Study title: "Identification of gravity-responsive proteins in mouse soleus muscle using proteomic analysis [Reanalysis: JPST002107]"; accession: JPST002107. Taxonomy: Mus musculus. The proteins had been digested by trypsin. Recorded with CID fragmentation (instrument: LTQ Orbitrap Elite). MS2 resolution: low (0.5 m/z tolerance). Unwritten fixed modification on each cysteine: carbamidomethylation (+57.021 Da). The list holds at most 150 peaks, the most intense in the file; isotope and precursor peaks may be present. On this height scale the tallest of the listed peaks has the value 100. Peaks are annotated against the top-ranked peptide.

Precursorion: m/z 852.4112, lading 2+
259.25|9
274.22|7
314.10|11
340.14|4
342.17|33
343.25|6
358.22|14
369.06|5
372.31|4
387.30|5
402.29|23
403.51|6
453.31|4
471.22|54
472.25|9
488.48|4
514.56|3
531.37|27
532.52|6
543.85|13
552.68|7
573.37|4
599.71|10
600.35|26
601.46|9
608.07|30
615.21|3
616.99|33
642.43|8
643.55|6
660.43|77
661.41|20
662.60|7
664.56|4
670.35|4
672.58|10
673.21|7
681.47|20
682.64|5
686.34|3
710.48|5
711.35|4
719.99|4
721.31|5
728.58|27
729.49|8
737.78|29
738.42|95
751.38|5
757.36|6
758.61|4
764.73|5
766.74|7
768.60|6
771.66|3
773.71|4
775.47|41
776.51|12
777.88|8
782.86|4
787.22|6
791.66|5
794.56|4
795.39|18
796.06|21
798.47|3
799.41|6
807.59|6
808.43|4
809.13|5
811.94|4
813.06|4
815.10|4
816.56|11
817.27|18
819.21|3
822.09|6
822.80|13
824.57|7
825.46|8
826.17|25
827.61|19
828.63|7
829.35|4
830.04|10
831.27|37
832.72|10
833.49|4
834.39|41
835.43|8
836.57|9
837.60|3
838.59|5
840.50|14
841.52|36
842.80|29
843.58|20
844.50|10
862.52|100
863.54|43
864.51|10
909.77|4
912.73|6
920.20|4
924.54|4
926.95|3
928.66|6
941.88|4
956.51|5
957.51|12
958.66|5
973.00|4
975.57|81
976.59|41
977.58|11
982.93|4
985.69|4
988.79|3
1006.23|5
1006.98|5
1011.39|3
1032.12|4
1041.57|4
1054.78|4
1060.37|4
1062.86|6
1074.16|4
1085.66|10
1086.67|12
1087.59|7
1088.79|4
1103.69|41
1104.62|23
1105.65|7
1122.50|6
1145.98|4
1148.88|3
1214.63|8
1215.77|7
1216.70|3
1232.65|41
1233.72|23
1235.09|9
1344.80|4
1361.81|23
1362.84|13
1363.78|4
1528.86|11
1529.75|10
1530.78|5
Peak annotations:
| m/z | ion |
|---|---|
| 274.22 | y2 |
| 343.25 | b3 |
| 402.29 | y3 |
| 472.25 | b4 |
| 531.37 | y4 |
| 532.52 | y4 M+1 |
| 573.37 | a5 |
| 608.07 | y10-18^2+ |
| 616.99 | y10^2+ |
| 642.43 | y5-18 |
| 660.43 | y5 |
| 661.41 | y5 M+1 |
| 672.58 | y11-18^2+ |
| 681.47 | y11^2+ |
| 775.47 | y6 |
| 776.51 | y6 M+1 |
| 795.39 | y13^2+ |
| 825.46 | b7-17 |
| 862.52 | y7 |
| 863.54 | y7 M+1 |
| 975.57 | y8 |
| 976.59 | y8 M+1 |
| 1085.66 | y9-18 |
| 1103.69 | y9 |
| 1104.62 | y9 M+1 |
| 1214.63 | y10-18 |
| 1215.77 | y10-18 M+1 |
| 1232.65 | y10 |
| 1233.72 | y10 M+1 |
| 1361.81 | y11 |
| 1362.84 | y11 M+1 |
Leading candidate: [Carbamyl]-ADLEEQLSDEEKVR
Conf.: high
Chemical formula: C69H114N20O30 | Calculated monoisotopic mass: 1702.8010 Da | Taxon: Mus musculus | Order not shown by the fragments: D2-L3, V13-R14